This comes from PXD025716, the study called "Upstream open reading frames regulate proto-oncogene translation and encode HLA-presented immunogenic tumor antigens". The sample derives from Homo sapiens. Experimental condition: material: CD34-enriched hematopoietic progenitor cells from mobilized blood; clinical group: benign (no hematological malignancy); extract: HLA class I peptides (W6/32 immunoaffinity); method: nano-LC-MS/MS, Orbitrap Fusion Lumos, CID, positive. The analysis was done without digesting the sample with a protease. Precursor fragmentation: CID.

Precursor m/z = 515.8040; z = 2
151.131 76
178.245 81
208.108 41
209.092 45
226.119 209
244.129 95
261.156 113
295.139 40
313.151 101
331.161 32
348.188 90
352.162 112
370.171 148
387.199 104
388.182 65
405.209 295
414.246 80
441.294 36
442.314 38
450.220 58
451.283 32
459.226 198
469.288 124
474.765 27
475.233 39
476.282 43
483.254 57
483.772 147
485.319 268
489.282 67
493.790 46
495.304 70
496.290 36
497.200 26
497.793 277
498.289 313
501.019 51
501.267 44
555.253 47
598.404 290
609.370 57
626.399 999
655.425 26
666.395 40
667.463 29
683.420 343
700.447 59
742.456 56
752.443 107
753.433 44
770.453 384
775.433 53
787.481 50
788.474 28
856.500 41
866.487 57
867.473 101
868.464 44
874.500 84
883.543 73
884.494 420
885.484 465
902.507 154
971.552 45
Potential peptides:
#1 RVGTVIGSNK (prob. 99%)
Modified residues: none; Chemical formula: C43H79N15O14; Theoretical neutral mass: 1029.5931 Da; Precursor error: +0.3 ppm; Intensity explained: 53%; Bonds covered: 7 of 9; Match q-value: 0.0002; Protein's organism: Homo sapiens; Observed mass: 1029.593 Da; Order taken from the database: G3-T4, V5-I6
Fragment ions: 244.129 y2-17, 261.156 y2, 331.161 y3-17, 348.188 y3, 387.199 y4-18, 388.182 y4-17, 405.209 y4, 414.246 b4, 495.304 b5-18, 496.290 b5-17, 501.267 y5-17, 598.404 a6, 609.370 b6-17, 626.399 b6, 655.425 a7, 666.395 b7-17, 683.420 b7, 742.456 a8, 752.443 b8-18, 753.433 b8-17, 770.453 b8, 775.433 y8, 856.500 a9, 866.487 b9-18, 867.473 b9-17, 874.500 y9, 884.494 b9